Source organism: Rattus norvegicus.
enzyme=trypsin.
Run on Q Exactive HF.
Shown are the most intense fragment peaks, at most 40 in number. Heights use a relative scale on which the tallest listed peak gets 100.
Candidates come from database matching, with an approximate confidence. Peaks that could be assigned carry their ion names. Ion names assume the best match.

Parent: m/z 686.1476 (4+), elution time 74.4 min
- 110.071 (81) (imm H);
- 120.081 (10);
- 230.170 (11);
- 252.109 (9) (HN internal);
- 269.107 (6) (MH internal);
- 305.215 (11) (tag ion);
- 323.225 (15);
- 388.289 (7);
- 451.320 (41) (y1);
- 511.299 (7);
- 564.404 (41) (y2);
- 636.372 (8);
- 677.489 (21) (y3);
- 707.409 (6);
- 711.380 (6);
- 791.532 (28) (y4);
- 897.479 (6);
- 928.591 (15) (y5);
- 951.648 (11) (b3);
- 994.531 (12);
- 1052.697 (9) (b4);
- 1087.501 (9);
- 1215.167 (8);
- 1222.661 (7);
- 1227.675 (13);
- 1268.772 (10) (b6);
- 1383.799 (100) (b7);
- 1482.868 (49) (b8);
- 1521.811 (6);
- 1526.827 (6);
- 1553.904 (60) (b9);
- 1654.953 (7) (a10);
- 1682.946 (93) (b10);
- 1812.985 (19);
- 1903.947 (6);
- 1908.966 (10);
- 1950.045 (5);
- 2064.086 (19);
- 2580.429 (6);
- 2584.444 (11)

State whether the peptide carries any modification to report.
Affirmative: a TMTpro tag on the N-terminus, a TMTpro tag on K1 and a TMTpro tag on K16.

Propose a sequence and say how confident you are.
{"[TMTpro]-K[TMTpro]TITSEDVAEMHNILK[TMTpro]": 0.99}

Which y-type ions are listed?
y1, y2, y3, y4 and y5.

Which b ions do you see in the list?
b3, b4, b6, b7, b8, b9 and b10.